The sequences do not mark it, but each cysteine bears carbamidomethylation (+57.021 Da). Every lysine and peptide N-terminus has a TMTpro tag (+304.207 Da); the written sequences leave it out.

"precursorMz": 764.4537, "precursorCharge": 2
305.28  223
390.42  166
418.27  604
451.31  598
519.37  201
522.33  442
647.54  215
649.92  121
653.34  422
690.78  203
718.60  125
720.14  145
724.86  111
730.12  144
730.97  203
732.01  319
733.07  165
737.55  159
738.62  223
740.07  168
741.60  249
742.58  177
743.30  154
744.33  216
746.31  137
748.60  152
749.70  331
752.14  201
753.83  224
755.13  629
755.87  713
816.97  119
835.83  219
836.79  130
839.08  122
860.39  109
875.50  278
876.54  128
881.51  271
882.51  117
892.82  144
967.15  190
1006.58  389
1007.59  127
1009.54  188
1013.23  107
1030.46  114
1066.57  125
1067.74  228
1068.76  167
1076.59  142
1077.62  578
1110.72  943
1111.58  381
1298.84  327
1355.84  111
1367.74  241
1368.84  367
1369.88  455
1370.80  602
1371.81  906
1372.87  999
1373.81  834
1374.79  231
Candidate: ITQDLMAK 98%
Modifications: only the fixed ones
Calculated monoisotopic mass: 1526.8987 Da
Organism: Homo sapiens
Observed mass: 1526.893 Da
Residues the ladder does not order: D4-L5
Matched peaks:
1110.72 y7
755.87 prec-H2O^2
418.27 b1
451.31 y1
1077.62 b7
522.33 y2
653.34 y3
1006.58 b6
1111.58 y7 isotope
875.50 b5
881.51 y5
744.33 b4-H2O
647.54 b3
519.37 b2
1009.54 y6
390.42 a1
876.54 b5 isotope
1007.59 b6 isotope
882.51 y5 isotope

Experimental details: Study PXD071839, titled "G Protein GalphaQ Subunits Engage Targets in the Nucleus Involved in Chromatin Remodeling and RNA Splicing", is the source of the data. Origin (species): Homo sapiens. Protease for the digest: trypsin. Instrument: Orbitrap Fusion, CID. Fragment m/z values are accurate only to about 0.5.